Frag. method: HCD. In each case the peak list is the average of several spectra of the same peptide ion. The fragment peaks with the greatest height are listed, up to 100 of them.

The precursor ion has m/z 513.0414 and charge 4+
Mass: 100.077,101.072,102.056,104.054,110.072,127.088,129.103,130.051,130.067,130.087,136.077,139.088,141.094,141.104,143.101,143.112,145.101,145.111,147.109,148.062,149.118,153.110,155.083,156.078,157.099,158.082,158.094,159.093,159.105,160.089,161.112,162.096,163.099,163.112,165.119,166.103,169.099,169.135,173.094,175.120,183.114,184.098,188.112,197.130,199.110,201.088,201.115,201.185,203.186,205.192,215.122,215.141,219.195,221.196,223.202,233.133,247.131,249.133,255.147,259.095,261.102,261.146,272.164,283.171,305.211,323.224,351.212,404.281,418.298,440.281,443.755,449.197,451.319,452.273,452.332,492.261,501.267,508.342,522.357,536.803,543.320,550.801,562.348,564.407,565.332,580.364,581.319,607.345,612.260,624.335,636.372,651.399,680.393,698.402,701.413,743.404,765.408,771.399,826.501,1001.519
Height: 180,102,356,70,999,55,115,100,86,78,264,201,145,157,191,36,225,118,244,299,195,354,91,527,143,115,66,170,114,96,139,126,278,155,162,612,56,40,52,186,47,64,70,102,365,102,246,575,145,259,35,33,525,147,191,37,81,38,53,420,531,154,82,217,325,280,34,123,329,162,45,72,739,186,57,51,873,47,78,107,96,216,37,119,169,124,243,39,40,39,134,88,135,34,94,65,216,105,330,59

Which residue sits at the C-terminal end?
K, lysine.

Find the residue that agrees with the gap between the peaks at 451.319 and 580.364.
The spacing of 129.045 matches glutamate (E), whose residue mass is 129.043.

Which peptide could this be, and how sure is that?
{"(itraq8)-THLTEDVINAAEK(itraq8)": "99%"}

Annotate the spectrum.
451.319	y1
580.364	y2
651.399	y3
543.320	b2
272.164	b2++
443.755	b5++
1001.519	b6
501.267	b6++
550.801	b7++
607.345	b8++
562.348	y2-H2O
492.261	b6-H2O++
102.056	immonium E
110.072	immonium H
305.211	whole tag

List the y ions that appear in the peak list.
y1, y2 and y3.

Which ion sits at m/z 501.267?
For m/z 501.267, the assignment is b6++: the first 6 residues (THLTED), charge 2+.

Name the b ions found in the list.
b2, b5, b6, b7 and b8.

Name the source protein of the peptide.
D-3-phosphoglycerate dehydrogenase (serA, P0A9T0), residues 63 to 75.